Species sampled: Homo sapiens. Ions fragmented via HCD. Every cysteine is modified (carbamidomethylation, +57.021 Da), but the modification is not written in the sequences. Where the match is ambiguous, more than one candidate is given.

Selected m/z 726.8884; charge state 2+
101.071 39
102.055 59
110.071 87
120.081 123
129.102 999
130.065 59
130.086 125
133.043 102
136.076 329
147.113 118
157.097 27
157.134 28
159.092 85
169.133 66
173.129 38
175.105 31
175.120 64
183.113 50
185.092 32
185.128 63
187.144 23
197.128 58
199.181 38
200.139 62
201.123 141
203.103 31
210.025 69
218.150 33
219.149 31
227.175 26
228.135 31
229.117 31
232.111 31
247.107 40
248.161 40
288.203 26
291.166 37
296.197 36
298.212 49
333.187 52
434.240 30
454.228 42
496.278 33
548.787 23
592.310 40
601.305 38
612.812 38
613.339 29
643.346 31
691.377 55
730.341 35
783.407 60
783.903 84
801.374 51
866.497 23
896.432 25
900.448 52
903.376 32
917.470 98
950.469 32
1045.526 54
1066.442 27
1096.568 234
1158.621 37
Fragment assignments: [(147.113, "y1"), (291.166, "y3"), (454.228, "y4"), (601.305, "y5"), (730.341, "y6"), (801.374, "y7"), (900.448, "y8"), (1096.568, "y10"), (548.787, "y10^2"), (229.117, "b2"), (129.102, "y1-18"), (130.086, "y1-17"), (201.123, "a2"), (296.197, "int. PVV"), (496.278, "int. PVVAE"), (643.346, "int. PVVAEF"), (102.055, "Imm-E"), (120.081, "Imm-F"), (136.076, "Imm-Y")]
Top hit: N(deam)LKPVVAEFYGSK
Confidence in the match: secure, 99%
Other candidates: none found
Molecular formula: C68H105N15O20
From protein: Serotransferrin (TF, P02787)
Protein positions: 95-107
Species: Homo sapiens
Order not shown by the fragments: N1-L2, P4-V5, G11-S12